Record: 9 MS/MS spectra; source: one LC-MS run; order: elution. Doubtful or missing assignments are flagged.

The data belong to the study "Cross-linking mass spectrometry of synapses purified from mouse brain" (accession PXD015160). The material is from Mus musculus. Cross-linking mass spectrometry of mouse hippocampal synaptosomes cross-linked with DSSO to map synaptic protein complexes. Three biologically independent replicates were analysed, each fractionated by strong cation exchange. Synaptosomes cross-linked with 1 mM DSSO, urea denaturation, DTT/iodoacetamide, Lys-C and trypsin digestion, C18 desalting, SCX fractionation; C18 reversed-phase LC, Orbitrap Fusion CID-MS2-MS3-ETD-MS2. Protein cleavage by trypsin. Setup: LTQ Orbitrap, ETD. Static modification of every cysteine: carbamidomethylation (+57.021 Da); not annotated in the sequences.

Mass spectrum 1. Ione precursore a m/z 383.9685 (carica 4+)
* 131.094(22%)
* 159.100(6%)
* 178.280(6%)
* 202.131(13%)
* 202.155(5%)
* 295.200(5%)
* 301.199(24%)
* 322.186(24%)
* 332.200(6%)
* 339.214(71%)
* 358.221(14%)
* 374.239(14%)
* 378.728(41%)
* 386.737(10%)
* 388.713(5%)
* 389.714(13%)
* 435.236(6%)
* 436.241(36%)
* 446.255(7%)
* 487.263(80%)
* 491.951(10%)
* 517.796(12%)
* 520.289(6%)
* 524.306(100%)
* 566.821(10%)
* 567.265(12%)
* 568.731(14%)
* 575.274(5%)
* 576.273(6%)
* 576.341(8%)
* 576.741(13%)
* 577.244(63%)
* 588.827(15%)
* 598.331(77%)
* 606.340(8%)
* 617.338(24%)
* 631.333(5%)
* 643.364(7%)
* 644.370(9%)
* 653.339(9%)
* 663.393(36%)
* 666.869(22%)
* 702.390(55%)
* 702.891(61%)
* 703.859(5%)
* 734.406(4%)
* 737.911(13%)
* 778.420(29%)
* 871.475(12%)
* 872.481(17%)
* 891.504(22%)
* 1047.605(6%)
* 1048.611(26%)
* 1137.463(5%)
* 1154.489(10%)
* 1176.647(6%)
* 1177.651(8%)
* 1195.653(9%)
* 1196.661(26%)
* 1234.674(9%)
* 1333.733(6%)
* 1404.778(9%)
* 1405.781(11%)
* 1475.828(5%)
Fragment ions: 524.306 c9(2+), 487.263 z5, 598.331 z11(2+), 339.214 c3, 702.891 c13(2+) 13C, 702.390 c13(2+), 378.728 z7(2+), 663.393 c6, 436.241 z8(2+), 778.420 c7, 1196.661 z11+H, 301.199 z3, 322.186 z6(2+), 617.338 c11(2+), 666.869 c12(2+), 131.094 z1, 891.504 c8, 872.481 z8+H, 588.827 c10(2+), 358.221 z4, 374.239 y4, 202.131 z2, 389.714 c7(2+), 871.475 z8, 644.370 z6+H, 1195.653 z11, 1177.651 c10 13C, 643.364 z6, 446.255 c8(2+), 1176.647 c10, 332.200 c6(2+), 1047.605 c9, 202.155 c2
Peptide call: LAHQPVDLREGVAK (prob. 99%)
Elemental formula: C67H113N21O20 | Share of listed intensity explained: 74%

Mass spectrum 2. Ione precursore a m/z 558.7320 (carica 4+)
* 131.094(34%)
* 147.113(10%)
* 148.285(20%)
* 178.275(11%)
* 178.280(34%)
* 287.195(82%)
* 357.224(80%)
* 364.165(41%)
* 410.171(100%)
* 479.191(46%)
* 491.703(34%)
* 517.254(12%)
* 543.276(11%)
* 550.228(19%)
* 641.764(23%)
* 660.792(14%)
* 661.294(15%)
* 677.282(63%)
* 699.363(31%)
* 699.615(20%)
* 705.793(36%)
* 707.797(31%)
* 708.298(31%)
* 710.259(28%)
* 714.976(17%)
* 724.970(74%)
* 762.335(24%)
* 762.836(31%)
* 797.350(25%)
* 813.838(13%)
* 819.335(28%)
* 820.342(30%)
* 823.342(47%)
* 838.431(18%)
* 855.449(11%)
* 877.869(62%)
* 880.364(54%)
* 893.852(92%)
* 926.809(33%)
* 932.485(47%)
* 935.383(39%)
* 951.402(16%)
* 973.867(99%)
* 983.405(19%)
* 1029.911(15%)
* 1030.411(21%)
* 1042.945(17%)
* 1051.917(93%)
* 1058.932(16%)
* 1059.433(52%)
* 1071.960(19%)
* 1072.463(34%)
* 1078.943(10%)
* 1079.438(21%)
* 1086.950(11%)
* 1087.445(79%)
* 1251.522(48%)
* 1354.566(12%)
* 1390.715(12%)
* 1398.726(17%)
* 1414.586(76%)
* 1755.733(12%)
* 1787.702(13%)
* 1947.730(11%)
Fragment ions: 410.171 z6(2+), 973.867 c16(2+), 1051.917 c17(2+), 893.852 c15(2+), 287.195 z2, 1414.586 c12, 677.282 z10(2+), 877.869 z14(2+), 880.364 c8, 1251.522 c11, 823.342 c7, 479.191 c4, 364.165 c3, 935.383 z15(2+), 705.793 z11(2+), 131.094 z1, 491.703 z7(2+), 708.298 c12(2+) 13C, 762.836 z12(2+) 13C, 707.797 c12(2+), 820.342 z6+H, 710.259 c6, 819.335 z6, 762.335 z12(2+), 641.764 z9(2+), 983.405 z7+H, 550.228 c5, 951.402 c9, 813.838 c14(2+), 1354.566 z10+H, 1755.733 z14+H, 147.113 y1
Peptide call: VSCDACLGAYHYDPCCRK (prob. 99%)
Elemental formula: C91H138N28O30S4 | Share of listed intensity explained: 63%

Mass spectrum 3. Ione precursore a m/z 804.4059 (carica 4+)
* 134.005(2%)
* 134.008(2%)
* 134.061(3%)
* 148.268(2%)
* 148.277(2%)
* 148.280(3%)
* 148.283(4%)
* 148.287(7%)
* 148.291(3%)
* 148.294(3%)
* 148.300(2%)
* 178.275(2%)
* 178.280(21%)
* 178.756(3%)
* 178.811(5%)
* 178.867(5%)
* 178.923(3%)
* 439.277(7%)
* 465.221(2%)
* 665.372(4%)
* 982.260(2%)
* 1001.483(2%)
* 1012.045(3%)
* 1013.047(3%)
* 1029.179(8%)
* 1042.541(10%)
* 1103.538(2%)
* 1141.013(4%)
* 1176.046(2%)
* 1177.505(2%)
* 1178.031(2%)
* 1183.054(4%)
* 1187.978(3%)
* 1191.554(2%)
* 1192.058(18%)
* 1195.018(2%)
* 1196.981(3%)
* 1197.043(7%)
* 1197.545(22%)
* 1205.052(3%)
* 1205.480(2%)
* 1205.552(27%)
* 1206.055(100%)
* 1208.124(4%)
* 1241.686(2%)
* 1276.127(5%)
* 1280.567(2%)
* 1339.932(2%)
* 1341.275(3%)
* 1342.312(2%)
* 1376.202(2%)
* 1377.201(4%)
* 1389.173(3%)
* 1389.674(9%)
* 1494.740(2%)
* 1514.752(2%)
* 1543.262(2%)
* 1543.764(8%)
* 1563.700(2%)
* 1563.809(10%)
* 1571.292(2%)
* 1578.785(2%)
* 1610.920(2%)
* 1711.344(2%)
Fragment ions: 1389.674 z26(2+) 13C, 1029.179 c29(3+), 439.277 c4, 665.372 c6, 1389.173 z26(2+), 1012.045 c19(2+), 1514.752 c28(2+), 1280.567 z12, 1376.202 c26(2+), 465.221 z4, 1543.262 c29(2+)
Peptide call: ARPPEPRPPSTPAPPVRDSCSSPPSLNYGK (prob. 90%)
Elemental formula: C139H220N42O44S | Share of listed intensity explained: 11%

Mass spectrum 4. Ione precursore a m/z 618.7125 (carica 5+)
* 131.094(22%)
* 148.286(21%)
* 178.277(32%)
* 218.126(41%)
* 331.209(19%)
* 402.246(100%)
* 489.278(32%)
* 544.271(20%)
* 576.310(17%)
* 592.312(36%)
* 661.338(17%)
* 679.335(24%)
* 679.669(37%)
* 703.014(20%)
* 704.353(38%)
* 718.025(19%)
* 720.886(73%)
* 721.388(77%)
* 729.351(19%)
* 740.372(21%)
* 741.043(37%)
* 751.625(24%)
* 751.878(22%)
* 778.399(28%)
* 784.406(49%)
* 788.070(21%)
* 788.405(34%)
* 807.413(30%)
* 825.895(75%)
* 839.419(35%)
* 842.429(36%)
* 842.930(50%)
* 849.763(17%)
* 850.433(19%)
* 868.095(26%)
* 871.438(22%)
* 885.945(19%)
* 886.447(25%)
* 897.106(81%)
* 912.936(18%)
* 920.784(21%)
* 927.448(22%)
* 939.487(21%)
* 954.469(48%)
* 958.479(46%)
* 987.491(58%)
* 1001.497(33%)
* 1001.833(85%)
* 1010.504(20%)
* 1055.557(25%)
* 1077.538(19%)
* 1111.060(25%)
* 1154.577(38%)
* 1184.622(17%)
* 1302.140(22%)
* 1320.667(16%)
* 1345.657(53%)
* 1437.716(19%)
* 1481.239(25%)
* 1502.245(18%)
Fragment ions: 402.246 z4, 1001.833 z29(3+) 13C, 897.106 c26(3+), 721.388 z14(2+) 13C, 825.895 c16(2+), 720.886 z14(2+), 987.491 c29(3+), 784.406 z8, 954.469 c18(2+), 958.479 c28(3+), 218.126 z2, 704.353 c13(2+), 679.669 c19(3+) 13C, 842.429 c8, 592.312 z12(2+), 788.405 z23(3+) 13C, 1001.497 z29(3+), 489.278 z5, 778.399 z15(2+), 868.095 c25(3+), 886.447 z18(2+) 13C, 1055.557 z11, 679.335 c19(3+), 131.094 z1, 871.438 z9, 788.070 z23(3+), 920.784 c27(3+), 939.487 c9, 703.014 c20(3+), 544.271 c5, 885.945 z18(2+), 729.351 c7, 331.209 z3, 718.025 z21(3+), 1184.622 z12+H, 849.763 z25(3+), 576.310 z6, 1320.667 c12
Peptide call: AEPTQNALPFPHSAGDRTQALSHASSAISK (prob. 99%)
Elemental formula: C132H209N41O45 | Share of listed intensity explained: 70%

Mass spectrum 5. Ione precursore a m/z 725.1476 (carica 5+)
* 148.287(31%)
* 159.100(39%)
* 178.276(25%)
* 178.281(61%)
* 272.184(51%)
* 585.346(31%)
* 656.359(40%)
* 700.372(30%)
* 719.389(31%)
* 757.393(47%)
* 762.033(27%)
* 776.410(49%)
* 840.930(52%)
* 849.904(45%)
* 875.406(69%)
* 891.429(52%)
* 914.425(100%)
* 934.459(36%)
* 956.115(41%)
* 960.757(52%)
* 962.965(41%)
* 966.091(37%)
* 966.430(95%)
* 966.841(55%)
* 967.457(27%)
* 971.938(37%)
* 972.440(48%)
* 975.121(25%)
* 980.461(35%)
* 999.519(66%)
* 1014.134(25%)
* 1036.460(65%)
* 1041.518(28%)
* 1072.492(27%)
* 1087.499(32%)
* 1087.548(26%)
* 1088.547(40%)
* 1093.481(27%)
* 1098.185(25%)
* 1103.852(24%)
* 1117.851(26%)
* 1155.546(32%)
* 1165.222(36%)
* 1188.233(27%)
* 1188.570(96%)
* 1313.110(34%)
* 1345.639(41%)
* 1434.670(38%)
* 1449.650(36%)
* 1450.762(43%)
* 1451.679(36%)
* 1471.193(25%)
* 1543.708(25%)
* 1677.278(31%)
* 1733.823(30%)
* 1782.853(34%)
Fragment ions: 914.425 c16(2+), 875.406 z23(3+), 999.519 c9, 1036.460 c18(2+), 840.930 z15(2+), 272.184 z2, 776.410 z14(2+), 972.440 c17(2+) 13C, 757.393 c7, 849.904 c15(2+), 956.115 z25(3+), 962.965 z17(2+), 159.100 z1, 971.938 c17(2+), 934.459 z8, 1155.546 c31(3+), 719.389 z13(2+), 585.346 c5, 700.372 c6, 1093.481 c19(2+), 1117.851 c30(3+), 975.121 z26(3+), 1543.708 c28(2+)
Peptide call: NLSRPDGLEDPEDSREDENVPIPPDPANQHLR (prob. 90%)
Elemental formula: C151H237N47O57 | Share of listed intensity explained: 44%

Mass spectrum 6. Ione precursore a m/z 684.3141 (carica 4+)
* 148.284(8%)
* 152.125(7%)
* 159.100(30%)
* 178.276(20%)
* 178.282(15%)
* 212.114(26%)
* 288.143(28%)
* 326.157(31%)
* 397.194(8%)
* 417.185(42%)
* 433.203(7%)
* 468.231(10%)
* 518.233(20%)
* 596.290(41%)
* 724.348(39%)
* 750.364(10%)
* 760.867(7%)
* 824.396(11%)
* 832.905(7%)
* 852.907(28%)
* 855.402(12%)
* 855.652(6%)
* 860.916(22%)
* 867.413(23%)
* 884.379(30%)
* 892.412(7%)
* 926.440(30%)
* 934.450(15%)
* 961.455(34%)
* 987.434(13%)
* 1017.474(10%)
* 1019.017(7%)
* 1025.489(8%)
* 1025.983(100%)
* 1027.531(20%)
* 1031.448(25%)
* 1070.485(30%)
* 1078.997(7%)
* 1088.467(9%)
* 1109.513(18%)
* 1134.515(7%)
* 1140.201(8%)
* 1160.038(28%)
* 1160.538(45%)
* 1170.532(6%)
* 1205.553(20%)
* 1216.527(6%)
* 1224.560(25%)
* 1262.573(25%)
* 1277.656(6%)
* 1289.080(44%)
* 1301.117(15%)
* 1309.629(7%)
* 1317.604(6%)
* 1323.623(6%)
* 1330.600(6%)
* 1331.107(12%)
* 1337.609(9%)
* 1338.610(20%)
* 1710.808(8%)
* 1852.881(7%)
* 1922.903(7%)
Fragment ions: 1160.538 c21(2+) 13C, 1289.080 c23(2+), 417.185 z3, 596.290 c6, 724.348 c7, 326.157 c3, 1070.485 z18(2+), 159.100 z1, 884.379 c8, 926.440 z16(2+), 288.143 z2, 1160.038 c21(2+), 852.907 z15(2+), 212.114 c2, 1224.560 c22(2+), 1031.448 c9, 1262.573 z22(2+), 518.233 z4, 1205.553 z21(2+), 1109.513 c20(2+), 824.396 z14(2+), 468.231 c5, 1088.467 c10, 397.194 c4, 1852.881 z16+H, 1134.515 z19(2+), 433.203 y3, 1216.527 c11
Peptide call: HGNAAQQCFGQQFVGDALDRTEER (prob. 99%)
Elemental formula: C113H172N38O40S | Share of listed intensity explained: 59%

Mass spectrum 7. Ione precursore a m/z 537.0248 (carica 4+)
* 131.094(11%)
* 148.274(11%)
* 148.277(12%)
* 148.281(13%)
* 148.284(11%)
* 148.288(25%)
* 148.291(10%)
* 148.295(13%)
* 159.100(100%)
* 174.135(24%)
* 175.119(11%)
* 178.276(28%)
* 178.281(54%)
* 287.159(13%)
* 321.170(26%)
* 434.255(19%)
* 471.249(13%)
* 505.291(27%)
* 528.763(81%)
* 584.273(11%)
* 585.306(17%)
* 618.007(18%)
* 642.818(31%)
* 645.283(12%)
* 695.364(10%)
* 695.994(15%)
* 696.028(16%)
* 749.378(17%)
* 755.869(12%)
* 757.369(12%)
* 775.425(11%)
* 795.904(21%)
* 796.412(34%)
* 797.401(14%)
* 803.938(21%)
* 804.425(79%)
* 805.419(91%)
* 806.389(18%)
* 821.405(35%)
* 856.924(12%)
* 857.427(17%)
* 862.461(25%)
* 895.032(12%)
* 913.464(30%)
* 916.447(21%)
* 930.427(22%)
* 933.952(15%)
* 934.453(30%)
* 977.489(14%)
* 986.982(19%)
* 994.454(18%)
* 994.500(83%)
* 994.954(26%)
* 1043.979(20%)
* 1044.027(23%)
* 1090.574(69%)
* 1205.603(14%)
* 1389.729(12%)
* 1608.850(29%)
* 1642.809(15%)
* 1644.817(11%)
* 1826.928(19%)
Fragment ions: 159.100 z1, 994.500 c17(2+), 528.763 z9(2+), 1090.574 c9, 821.405 z14(2+), 642.818 z11(2+), 913.464 z16(2+), 505.291 c4, 321.170 c2, 862.461 c7, 174.135 c1, 916.447 c16(2+), 1826.928 z16+H, 986.982 z17(2+), 434.255 c3, 585.306 z10(2+), 857.427 z15(2+) 13C, 749.378 c6, 1642.809 z14+H, 977.489 c8, 1205.603 c10, 471.249 z8(2+), 757.369 z6, 1389.729 c12, 856.924 z15(2+), 175.119 y1, 695.364 c12(2+)
Peptide call: RM[+15.9949]LAM[+15.9949]PLDLDALSPEERR (prob. 99%)
Elemental formula: C89H153N27O30S2 | Share of listed intensity explained: 50%

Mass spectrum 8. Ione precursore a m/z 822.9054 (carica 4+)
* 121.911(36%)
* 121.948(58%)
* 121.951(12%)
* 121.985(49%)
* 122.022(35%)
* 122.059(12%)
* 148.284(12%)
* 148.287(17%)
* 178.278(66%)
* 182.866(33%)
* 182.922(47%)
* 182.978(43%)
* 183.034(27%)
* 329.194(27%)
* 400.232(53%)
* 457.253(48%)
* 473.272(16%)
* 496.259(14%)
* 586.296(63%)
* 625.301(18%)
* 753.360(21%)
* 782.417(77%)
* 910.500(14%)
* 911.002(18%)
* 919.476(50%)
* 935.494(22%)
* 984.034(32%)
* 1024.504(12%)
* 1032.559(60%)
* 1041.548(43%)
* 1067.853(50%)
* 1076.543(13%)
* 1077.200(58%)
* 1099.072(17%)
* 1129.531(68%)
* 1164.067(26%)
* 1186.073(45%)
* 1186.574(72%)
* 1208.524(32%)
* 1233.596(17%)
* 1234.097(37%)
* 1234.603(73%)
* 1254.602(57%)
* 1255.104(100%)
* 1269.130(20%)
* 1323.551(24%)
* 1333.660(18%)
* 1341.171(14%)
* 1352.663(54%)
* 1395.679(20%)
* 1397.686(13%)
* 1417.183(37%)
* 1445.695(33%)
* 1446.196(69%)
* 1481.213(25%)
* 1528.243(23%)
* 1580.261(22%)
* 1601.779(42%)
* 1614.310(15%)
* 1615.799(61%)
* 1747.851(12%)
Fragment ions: 1255.104 c21(2+) 13C, 782.417 z8, 1186.574 c20(2+) 13C, 1446.196 c25(2+) 13C, 1129.531 c19(2+), 586.296 z6, 1032.559 z10, 1254.602 c21(2+), 1352.663 c23(2+), 400.232 z4, 1067.853 z28(3+), 919.476 z9, 457.253 z5, 1186.073 c20(2+), 1041.548 z19(2+), 1417.183 c24(2+), 1445.695 c25(2+), 984.034 z18(2+), 1208.524 c10, 329.194 z3, 1481.213 c26(2+), 1323.551 c11, 1580.261 c28(2+), 935.494 y9, 753.360 c6, 1269.130 z23(2+), 625.301 c5, 911.002 z17(2+) 13C, 473.272 y5, 496.259 c4, 910.500 z17(2+), 1397.686 z25(2+)
Peptide call: AFLM[+15.9949]EQDPENDFLVTSHIHLHVPEGATPK (prob. 99%)
Elemental formula: C147H222N38O46S | Share of listed intensity explained: 59%

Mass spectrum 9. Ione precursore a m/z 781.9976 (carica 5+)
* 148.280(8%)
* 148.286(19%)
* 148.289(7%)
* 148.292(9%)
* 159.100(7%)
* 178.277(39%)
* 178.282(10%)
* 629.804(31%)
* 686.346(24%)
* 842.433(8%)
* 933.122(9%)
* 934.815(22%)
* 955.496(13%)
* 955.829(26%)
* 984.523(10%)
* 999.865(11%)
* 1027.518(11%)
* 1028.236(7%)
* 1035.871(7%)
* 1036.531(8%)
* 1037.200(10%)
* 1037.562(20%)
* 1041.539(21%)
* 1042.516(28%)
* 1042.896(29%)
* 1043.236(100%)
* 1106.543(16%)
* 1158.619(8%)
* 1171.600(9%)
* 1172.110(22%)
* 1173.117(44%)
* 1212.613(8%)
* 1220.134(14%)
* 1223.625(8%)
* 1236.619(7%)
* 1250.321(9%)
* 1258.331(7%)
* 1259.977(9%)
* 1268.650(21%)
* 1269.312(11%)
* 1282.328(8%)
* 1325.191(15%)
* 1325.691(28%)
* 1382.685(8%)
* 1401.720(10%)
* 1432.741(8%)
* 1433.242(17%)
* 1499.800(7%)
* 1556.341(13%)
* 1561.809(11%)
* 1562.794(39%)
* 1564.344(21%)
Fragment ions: 629.804 z11(2+), 1325.691 c23(2+) 13C, 686.346 z12(2+), 1268.650 c22(2+), 1106.543 c9, 1325.191 c23(2+), 842.433 z23(3+), 1382.685 c11
Peptide call: SHIPEQLM[+15.9949]HIYSQPIAILQTSDLFSM[+15.9949]PEQLHAAK (prob. 60%)